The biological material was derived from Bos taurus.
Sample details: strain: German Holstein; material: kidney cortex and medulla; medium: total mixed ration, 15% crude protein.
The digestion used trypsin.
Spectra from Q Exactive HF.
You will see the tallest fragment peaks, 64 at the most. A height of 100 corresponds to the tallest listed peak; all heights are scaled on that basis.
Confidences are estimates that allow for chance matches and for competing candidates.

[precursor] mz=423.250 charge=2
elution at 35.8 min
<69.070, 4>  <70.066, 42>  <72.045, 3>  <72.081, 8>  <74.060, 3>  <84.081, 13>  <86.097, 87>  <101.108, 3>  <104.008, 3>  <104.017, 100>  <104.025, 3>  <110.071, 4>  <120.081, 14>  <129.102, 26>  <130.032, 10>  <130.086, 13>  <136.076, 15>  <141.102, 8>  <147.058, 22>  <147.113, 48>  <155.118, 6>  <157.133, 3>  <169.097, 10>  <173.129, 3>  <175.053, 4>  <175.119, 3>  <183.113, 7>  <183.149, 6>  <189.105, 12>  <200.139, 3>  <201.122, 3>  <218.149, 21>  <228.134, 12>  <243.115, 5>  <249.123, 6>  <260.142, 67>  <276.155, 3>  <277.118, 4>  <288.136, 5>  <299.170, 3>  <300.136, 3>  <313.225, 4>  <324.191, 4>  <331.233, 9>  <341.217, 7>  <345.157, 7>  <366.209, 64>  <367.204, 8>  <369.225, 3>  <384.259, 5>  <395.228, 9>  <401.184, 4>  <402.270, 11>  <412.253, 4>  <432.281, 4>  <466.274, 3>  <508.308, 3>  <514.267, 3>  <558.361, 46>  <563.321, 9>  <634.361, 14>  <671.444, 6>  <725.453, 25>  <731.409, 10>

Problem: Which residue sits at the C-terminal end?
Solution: K (lysine).

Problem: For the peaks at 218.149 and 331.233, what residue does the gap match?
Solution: The spacing comes out at 113.084. That corresponds to leucine or isoleucine (L/I), residue mass 113.084.

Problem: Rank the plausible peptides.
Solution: C[+71.0371]LGVALAK, confident

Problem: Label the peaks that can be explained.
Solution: 72.081 Imm-V | 84.081 Imm-K-NH3 | 86.097 Imm-L/I | 101.108 Imm-K | 129.102 y1-H2O | 130.086 y1-NH3 | 147.058 a1 | 147.113 y1 | 200.139 y2-H2O | 201.122 y2-NH3 | 218.149 y2 | 228.134 internal-GVA | 260.142 a2 | 288.136 b2 | 313.225 y3-H2O | 331.233 y3 | 341.217 internal-LGVA | 345.157 b3 | 384.259 y4-H2O | 402.270 y4 | 558.361 y6 | 671.444 y7
Probably co-isolated: IPAMTIAK/2 at m/z 422.75, with 432.281 y4 | 514.267 b5 | 563.321 y5 | 634.361 y6 | 731.409 y7